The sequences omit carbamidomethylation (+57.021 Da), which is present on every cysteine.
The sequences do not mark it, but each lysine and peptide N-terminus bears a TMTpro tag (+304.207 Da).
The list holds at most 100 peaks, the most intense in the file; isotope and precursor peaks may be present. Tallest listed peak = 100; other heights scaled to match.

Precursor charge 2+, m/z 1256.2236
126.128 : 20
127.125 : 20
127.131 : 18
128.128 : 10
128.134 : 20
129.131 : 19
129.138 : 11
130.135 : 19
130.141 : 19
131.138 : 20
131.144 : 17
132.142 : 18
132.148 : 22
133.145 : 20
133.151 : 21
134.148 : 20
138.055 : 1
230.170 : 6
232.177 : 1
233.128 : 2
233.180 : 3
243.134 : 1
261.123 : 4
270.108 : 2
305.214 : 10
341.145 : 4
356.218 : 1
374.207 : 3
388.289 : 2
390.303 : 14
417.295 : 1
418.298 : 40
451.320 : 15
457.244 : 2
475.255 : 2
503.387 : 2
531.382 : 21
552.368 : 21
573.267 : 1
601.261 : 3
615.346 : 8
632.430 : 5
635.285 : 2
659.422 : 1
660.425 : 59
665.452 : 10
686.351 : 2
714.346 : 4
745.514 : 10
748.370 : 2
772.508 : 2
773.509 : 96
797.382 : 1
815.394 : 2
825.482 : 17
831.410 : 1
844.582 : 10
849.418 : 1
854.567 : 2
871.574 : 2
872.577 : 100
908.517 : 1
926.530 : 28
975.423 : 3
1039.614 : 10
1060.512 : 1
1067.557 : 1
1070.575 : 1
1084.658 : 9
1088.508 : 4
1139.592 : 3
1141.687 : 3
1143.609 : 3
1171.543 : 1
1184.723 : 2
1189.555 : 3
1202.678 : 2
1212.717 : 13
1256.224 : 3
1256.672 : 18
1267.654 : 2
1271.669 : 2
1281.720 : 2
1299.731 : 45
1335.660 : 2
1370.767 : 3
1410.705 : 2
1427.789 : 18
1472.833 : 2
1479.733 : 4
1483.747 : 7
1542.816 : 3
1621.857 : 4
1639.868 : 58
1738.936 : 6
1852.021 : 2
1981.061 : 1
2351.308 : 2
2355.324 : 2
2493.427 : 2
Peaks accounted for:
| m/z | ion |
|---|---|
| 451.320 | y1 +K |
| 552.368 | y2 +T |
| 665.452 | y3 +I |
| 825.482 | y4 +C |
| 926.530 | y5 +T |
| 1039.614 | y6 +I |
| 1202.678 | y7 +Y |
| 1299.731 | y8 +P |
| 1370.767 | y9 +A |
| 1427.789 | y10 +G |
| 1542.816 | y11 +D |
| 1639.868 | y12 +P |
| 1738.936 | y13 +V |
| 1852.021 | y14 +L |
| 1981.061 | y15 +E |
| 418.298 | b1 +I |
| 531.382 | b2 +I |
| 660.425 | b3 +E |
| 773.509 | b4 +L |
| 872.577 | b5 +V |
| 1084.658 | b7 +PD |
| 1141.687 | b8 +G |
| 1212.717 | b9 +A |
| 1472.833 | b11 +PY |
| 908.517 | y5-H2O |
| 1281.720 | y8-H2O |
| 1621.857 | y12-H2O |
| 854.567 | b5-H2O |
| 390.303 | a1 |
| 503.387 | a2 |
| 632.430 | a3 |
| 745.514 | a4 |
| 844.582 | a5 |
| 1184.723 | a9 |
| 1256.224 | p 2+ |
| 233.128 | int PY-CO |
| 243.134 | int IE |
| 261.123 | int PY |
| 270.108 | int PDG |
| 341.145 | int PDGA |
| 356.218 | int IEL |
| 374.207 | int PYI |
| 475.255 | int PYIT |
| 601.261 | int PDGAPY |
| 635.285 | int PYITC |
| 748.370 | int PYITCI |
| 305.214 | tag ion |
| 126.128 | tag reporter |
| 127.125 | tag reporter |
| 127.131 | tag reporter |
| 128.128 | tag reporter |
| 128.134 | tag reporter |
| 129.131 | tag reporter |
| 129.138 | tag reporter |
| 130.135 | tag reporter |
| 130.141 | tag reporter |
| 131.138 | tag reporter |
| 131.144 | tag reporter |
| 132.142 | tag reporter |
| 132.148 | tag reporter |
| 133.145 | tag reporter |
| 133.151 | tag reporter |
| 134.148 | tag reporter |
Candidate sequences:
  IIELVPDGAPYITCITK [99%]
Mods: only the fixed ones | Monoisotopic mass: 2510.4315 Da | Share of listed intensity explained: 90% | Bond coverage: 16 of 16 | Order not fixed by the main ion series: none

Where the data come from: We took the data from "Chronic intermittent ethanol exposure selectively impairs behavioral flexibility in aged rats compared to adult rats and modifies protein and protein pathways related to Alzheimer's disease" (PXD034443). Species of origin: Rattus norvegicus. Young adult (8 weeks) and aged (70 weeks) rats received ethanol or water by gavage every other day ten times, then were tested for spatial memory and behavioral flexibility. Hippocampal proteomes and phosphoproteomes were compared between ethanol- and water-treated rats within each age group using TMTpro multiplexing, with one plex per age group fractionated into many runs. Sample conditions: material: hippocampus; time: young adult (8 weeks old at start); tmt mix: ethanol gavage and water gavage rats; fraction: 12. The protein sample was treated with trypsin for digestion. The peptides were measured on Q Exactive HF.